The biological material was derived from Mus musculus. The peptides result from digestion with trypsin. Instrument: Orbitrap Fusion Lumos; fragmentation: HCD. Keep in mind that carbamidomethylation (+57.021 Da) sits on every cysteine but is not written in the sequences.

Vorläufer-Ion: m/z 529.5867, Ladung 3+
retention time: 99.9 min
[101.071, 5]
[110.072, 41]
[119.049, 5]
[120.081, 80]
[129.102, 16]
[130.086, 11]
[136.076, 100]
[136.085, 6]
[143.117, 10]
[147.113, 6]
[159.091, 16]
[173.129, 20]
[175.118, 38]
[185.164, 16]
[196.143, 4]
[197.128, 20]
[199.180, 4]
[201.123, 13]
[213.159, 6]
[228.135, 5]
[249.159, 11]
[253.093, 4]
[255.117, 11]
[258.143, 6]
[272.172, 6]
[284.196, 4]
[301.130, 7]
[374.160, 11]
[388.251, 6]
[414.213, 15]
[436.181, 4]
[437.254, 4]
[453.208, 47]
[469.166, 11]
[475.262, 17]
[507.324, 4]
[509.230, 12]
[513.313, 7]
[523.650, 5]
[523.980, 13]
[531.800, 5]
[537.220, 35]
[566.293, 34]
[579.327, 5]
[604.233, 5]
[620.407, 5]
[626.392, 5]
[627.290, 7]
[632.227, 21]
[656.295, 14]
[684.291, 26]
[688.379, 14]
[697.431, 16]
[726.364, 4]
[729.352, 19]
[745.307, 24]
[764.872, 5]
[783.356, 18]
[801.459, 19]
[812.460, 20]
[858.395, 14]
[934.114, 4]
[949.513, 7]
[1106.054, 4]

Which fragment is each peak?
175.118	y1+ +R
453.208	y3+ +YD
566.293	y4+ +I
729.352	y5+ +Y
469.166	b4+
632.227	b5+ +Y
745.307	b6+ +L
858.395	b7+ +L
436.181	y3-NH3+
604.233	a5+
414.213	internal HYL
110.072	imm(H)
136.076	imm(Y)

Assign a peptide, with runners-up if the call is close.
- DDTHYLLYIYDR, probability 0.99